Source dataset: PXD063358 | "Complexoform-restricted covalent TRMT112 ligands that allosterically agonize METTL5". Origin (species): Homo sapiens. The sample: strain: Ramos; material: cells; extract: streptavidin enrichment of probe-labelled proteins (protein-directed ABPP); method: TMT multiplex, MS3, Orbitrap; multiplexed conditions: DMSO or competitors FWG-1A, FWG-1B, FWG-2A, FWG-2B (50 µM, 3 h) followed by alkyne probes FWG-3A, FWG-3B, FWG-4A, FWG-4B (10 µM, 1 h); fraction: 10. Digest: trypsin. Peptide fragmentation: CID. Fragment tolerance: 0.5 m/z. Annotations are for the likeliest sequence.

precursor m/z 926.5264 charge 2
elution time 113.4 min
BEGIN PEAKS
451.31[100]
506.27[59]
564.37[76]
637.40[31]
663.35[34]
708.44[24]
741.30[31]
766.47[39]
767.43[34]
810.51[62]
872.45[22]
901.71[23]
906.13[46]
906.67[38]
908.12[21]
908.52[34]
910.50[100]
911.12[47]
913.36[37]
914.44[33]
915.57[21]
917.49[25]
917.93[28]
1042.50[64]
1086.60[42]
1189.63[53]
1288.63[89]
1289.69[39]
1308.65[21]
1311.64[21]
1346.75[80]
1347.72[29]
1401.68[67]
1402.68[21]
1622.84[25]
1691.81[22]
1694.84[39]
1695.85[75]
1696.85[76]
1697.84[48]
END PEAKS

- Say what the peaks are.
  451.31 = y1 +K[TMTpro], 564.37 = y2 +L, 663.35 = y3 +V, 810.51 = y4 +F, 1086.60 = y6 +FE, 1346.75 = y8 +PY, 506.27 = b2 +[TMTpro]-SN, 766.47 = b4 +PY, 913.36 = b5 +F, 1042.50 = b6 +E, 1189.63 = b7 +F, 1288.63 = b8 +V, 1401.68 = b9 +L, 917.49 = precursor-18^2, 1289.69 = b8 M+1, 1347.72 = y8 M+1, 1402.68 = b9 M+1

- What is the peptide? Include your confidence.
  [TMTpro]-SNPYFEFVLK[TMTpro]
Match probability: 0.99

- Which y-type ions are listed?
  y1, y2, y3, y4, y6 and y8.

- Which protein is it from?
  Nuclear pore complex protein Nup133 (NUP133, Q8WUM0), residues 1136 to 1145.

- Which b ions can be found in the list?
  b2, b4, b5, b6, b7, b8 and b9.

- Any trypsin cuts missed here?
  Zero.